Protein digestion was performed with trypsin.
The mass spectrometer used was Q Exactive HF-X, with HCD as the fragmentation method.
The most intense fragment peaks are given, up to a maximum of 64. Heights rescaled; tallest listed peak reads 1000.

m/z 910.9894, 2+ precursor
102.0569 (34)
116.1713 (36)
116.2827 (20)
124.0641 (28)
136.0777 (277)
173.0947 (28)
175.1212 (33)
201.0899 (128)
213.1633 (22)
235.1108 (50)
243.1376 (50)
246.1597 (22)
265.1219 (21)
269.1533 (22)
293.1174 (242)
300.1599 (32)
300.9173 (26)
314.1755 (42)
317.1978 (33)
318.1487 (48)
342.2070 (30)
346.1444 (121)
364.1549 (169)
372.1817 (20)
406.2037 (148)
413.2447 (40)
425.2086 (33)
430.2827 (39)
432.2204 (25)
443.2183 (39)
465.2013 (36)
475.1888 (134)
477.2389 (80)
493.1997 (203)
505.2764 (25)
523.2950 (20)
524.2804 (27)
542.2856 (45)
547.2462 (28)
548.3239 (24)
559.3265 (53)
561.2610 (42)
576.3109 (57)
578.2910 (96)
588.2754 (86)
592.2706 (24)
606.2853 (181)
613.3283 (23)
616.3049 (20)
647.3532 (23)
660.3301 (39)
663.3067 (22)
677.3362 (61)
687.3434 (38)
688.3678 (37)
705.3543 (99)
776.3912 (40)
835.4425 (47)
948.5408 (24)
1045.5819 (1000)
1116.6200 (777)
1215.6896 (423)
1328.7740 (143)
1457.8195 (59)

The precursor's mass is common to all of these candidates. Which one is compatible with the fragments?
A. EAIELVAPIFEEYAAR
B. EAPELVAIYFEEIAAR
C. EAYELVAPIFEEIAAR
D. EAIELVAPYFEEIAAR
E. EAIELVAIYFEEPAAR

Option C.

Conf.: 0.99
Ions assigned: 102.0569 -> a1, 136.0777 -> imm Y, 173.0947 -> a2, 175.1212 -> y1, 201.0899 -> b2, 213.1633 -> internal LV, 235.1108 -> internal AY, 243.1376 -> internal EL, 246.1597 -> y2, 265.1219 -> internal YE-CO, 293.1174 -> internal YE, 314.1755 -> internal EIA, 317.1978 -> y3, 342.2070 -> internal ELV, 346.1444 -> b3-H2O, 364.1549 -> b3, 372.1817 -> internal EEI, 406.2037 -> internal YEL, 413.2447 -> internal ELVA, 430.2827 -> y4, 443.2183 -> internal EEIA, 465.2013 -> a4, 475.1888 -> b4-H2O, 477.2389 -> internal AYEL, 493.1997 -> b4, 505.2764 -> internal YELV, 523.2950 -> y9++, 559.3265 -> y5, 578.2910 -> a5, 588.2754 -> b5-H2O, 606.2853 -> b5, 616.3049 -> internal PIFEE, 687.3434 -> b6-H2O, 688.3678 -> y6, 705.3543 -> b6, 776.3912 -> b7, 835.4425 -> y7, 1045.5819 -> y9, 1116.6200 -> y10, 1215.6896 -> y11, 1328.7740 -> y12, 1457.8195 -> y13